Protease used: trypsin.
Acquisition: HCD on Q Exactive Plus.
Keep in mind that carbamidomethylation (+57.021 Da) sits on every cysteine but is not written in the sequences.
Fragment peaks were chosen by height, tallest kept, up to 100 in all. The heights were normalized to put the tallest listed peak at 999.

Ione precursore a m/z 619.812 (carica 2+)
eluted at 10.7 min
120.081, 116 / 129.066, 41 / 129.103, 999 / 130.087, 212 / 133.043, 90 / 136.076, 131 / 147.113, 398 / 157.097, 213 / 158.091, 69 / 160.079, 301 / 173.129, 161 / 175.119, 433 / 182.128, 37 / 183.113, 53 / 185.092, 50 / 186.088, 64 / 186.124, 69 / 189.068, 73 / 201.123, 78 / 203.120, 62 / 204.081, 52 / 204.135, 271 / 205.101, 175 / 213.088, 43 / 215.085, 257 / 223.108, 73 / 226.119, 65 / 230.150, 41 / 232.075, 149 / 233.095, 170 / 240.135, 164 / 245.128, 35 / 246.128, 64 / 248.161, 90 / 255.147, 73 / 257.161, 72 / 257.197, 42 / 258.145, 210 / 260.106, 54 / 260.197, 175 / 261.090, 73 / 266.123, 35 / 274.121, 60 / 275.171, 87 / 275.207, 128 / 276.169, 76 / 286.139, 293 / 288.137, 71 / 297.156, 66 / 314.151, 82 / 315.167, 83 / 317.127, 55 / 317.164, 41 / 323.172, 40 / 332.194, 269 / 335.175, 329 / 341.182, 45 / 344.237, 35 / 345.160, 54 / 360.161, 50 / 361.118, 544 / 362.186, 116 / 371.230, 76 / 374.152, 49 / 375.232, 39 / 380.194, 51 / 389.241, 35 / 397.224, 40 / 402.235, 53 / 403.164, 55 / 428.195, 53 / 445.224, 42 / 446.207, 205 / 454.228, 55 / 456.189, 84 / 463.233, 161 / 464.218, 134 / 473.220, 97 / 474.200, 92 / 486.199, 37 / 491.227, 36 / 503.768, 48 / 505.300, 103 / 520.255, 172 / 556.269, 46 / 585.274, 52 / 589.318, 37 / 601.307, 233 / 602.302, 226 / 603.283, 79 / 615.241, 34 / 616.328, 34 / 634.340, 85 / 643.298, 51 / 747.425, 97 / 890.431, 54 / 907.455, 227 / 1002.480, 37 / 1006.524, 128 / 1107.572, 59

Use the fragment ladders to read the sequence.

Neutral precursor mass: 1237.609 Da, from m/z 619.812 at charge 2+.

y ions read from the C-terminal end; the starting point is water plus a proton (19.018):
y1 147.113: +128.095 = K
y2 275.207: +128.094 = K
y4 505.300: +230.093 = possibly E + T, or M + V
y5 634.340: +129.040 = E
y6 747.425: +113.085 = L/I
y7 907.455: +160.030 = C(+57.02)
y8 1006.524: +99.069 = V
y9 1107.572: +101.048 = T
Between the last y ion and the whole peptide (MH+): 131.04 = M

These singly charged ions give only part of the sequence: MTVCLE{230.093}KK. Leu and Ile weigh the same, so both are written L.

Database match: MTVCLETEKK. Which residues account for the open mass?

Gap 230.093 -> TE (230.090)
Total: 1237.605 Da calculated, 1237.609 Da from the precursor.

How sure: very strong, 99%
Assignments:
mz,ion
129.103,y(1)-18
147.113,y(1)
215.085,b(2)-18
907.455,y(7)
130.087,y(1)-17
205.101,a(2)
233.095,b(2)
275.207,y(2)
1006.524,y(8)
505.300,y(4)
747.425,y(6)
133.043,C(cam) immonium
634.340,y(5)
314.151,b(3)-18
1107.572,y(9)
403.164,CLE internal
454.228,y(7)(2+)
890.431,y(7)-17
503.768,y(8)(2+)
257.197,y(2)-18
445.224,y(7)-18(2+)
616.328,y(5)-18